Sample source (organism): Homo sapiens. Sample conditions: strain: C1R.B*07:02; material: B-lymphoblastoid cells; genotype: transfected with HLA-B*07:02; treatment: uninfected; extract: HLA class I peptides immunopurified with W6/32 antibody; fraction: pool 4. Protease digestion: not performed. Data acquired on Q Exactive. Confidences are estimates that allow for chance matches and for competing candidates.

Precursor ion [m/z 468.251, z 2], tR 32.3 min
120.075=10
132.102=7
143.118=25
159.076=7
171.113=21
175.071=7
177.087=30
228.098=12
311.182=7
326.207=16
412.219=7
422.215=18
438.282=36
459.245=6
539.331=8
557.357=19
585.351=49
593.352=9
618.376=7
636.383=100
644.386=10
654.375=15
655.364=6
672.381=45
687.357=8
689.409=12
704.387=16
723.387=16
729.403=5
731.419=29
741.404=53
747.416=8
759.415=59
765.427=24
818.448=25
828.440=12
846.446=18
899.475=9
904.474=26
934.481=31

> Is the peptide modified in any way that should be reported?
No, nothing to report.

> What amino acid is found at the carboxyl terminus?
Alanine, A.

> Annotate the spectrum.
{"177.087": "y2", "438.282": "b4", "585.351": "b5", "672.381": "b6", "759.415": "b7", "846.446": "b8", "159.076": "y2-H2O", "654.375": "b6-H2O", "741.404": "b7-H2O", "828.440": "b8-H2O", "557.357": "a5", "644.386": "a6", "731.419": "a7", "818.448": "a8", "459.245": "precursor-H2O²⁺", "175.071": "int. SS"}

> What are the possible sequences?
RPALFSSSA, probability 99%